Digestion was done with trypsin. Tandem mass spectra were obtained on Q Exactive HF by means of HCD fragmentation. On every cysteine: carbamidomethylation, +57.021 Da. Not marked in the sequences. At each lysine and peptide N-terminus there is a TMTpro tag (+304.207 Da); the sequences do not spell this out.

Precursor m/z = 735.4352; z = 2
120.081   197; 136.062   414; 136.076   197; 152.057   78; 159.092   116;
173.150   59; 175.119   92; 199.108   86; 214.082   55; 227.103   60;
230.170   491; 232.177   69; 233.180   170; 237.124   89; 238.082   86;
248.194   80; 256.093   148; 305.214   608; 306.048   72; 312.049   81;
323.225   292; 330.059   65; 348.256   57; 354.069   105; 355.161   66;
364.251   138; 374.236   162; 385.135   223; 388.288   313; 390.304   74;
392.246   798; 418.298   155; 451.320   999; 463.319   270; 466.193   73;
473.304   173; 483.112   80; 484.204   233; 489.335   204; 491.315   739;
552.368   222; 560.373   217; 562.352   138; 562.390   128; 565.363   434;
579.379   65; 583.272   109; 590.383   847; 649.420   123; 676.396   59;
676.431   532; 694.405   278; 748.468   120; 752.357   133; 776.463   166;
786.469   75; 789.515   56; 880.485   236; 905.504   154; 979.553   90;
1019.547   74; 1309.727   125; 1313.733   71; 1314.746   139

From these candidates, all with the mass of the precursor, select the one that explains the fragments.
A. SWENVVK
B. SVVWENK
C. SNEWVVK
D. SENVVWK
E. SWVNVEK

B, sequence SVVWENK. How many b and y ions does each candidate match? 3 for A, 11 for B, 3 for C, 3 for D and 3 for E.

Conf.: 0.99
Identified fragments: 451.32 y1, 590.38 b3, 392.25 b1, 491.32 b2, 305.21 whole tag, 565.36 y2, 694.41 y3, 463.32 a2, 880.49 y4, 473.30 b2-H2O, 776.46 b4, 905.50 b5, 364.25 a1, 562.39 a3, 748.47 a4, 159.09 immonium W, 979.55 y5, 1019.55 b6, 676.40 y3-H2O